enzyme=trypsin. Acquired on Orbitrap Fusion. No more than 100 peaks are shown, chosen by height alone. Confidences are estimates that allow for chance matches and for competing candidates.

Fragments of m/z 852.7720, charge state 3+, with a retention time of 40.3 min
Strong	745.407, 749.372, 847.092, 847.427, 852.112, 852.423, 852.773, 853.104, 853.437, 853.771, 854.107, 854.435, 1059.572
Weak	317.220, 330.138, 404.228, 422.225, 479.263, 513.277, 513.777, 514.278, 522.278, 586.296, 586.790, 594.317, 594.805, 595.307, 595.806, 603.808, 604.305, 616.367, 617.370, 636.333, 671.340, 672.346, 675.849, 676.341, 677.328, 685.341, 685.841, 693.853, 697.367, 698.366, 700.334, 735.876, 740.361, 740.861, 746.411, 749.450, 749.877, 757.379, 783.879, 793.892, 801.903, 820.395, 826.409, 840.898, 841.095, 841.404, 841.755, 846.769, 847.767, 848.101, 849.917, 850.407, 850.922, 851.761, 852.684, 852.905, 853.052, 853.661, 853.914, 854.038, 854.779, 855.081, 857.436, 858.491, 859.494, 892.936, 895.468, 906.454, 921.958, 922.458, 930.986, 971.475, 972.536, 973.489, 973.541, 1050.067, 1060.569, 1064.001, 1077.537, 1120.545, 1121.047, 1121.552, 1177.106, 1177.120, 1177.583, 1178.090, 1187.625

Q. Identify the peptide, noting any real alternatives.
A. QKFPNVELSYYQSNIEGELIGK
Confidence: 0.99

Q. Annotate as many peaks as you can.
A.
317.220	y3
330.138	internal QSN
404.228	b3
422.225	b7^2
513.277	b9-18^2
522.278	b9^2
594.317	y11^2
594.805	b10-18^2
595.307	b10-18^2 iso1
595.806	b10-18^2 iso2
603.808	b10^2
604.305	b10^2 iso1
616.367	y6
617.370	y6 iso1
675.849	y12^2
676.341	b11-18^2
685.341	b11^2
685.841	b11^2 iso1
697.367	b6-17
698.366	b6-17 iso1
740.361	b12-18^2
740.861	b12-17^2
745.407	y7
746.411	y7 iso1
749.372	b12^2
749.877	b12^2 iso1
757.379	y13^2
783.879	b13-18^2
826.409	b7-17
840.898	b14-18^2
841.404	b14-17^2
846.769	parent-18^3
847.092	parent-17^3
847.427	parent-17^3 iso1
847.767	parent-17^3 iso2
848.101	parent-17^3 iso3
849.917	b14^2
852.773	parent^3
853.104	parent^3 iso1
853.437	parent^3 iso2
853.771	parent^3 iso3
857.436	y15^2
858.491	y8
859.494	y8 iso1
906.454	b15^2
921.958	y16^2
922.458	y16^2 iso1
972.536	y9
973.541	y9 iso1
1059.572	y10
1060.569	y10 iso1
1064.001	b18^2
1120.545	b19^2
1121.047	b19^2 iso1
1121.552	b19^2 iso2
1187.625	y11

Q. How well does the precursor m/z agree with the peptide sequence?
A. theoretical_mz=852.7709; error=+1.3 ppm.

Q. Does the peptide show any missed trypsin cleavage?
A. missed=1; after K2.